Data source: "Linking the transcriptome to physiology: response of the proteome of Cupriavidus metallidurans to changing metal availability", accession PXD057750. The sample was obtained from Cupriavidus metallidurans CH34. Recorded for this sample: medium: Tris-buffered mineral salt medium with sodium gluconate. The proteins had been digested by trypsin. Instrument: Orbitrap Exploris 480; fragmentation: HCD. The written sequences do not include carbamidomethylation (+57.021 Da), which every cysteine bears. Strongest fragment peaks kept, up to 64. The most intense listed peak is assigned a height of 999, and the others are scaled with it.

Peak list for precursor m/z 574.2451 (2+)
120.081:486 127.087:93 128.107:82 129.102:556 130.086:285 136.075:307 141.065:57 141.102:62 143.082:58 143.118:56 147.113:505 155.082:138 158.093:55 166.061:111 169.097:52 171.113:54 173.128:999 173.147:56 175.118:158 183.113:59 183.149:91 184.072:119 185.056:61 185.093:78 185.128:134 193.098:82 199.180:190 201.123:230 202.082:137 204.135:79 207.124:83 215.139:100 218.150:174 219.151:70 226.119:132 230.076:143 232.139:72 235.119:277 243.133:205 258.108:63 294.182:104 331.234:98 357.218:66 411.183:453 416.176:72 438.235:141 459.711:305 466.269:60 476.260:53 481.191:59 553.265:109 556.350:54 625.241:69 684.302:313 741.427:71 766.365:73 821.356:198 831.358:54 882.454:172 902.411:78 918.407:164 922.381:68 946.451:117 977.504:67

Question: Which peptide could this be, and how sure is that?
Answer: {"NDPHMDGSFK": "99%"}

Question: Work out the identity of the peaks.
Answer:
ion	m/z
y1	147.113
y2	294.182
y4	438.235
y5	553.265
y6	684.302
y7	821.356
y7++	411.183
y8	918.407
y8++	459.711
b2	230.076
y1-H2O	129.102
y1-NH3	130.086
a2	202.082
int. PHMDGS	625.241
immonium F	120.081